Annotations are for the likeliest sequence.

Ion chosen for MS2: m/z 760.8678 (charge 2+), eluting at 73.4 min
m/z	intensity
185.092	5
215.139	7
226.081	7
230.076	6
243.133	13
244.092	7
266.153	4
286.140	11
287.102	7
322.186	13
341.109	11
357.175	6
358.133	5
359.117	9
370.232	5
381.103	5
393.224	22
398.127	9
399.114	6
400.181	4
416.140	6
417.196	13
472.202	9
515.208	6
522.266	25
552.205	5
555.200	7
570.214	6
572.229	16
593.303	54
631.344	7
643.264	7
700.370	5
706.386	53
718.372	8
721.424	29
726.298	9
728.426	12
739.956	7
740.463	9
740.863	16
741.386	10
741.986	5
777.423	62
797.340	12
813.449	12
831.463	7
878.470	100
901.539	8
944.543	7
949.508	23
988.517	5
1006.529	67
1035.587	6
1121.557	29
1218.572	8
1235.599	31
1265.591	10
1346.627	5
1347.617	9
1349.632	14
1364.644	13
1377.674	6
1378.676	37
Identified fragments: 226.081 internal EN-H2O; 230.076 internal ND; 244.092 internal EN; 286.140 b2; 322.186 y2; 341.109 internal END-H2O; 358.133 internal NDGA; 359.117 internal END; 393.224 y3; 400.181 b3; 416.140 internal ENDG; 515.208 b4; 522.266 y4; 555.200 b5-NH3; 572.229 b5; 593.303 y5; 643.264 b6; 706.386 y6; 726.298 b7-H2O; 777.423 y7; 797.340 b8-H2O; 878.470 y8; 949.508 y9; 988.517 y10-H2O; 1006.529 y10; 1121.557 y11; 1218.572 y12-NH3; 1235.599 y12; 1346.627 b13; 1347.617 y13-NH3; 1364.644 y13
Proposed sequence: [+43.0058]-LENDGATALAEAFR
Confidence: 0.99
Next best: n/a
Mods: carbamylation on the N-terminus
Formula: C64H101N19O24
Mass error: -3.7 ppm
Share of listed intensity explained: 67%
Cleavages seen: 13 of 13
Measured neutral mass: 1519.721 Da
Stretches of unproven order: none

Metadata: The sample was taken from Homo sapiens. Sample conditions: strain: BT-474; material: cultured breast cancer cells; extract: full proteome, hydrophilic strong anion exchange fractionation; fraction: 14. Protease for the digest: trypsin. Fragmented using HCD.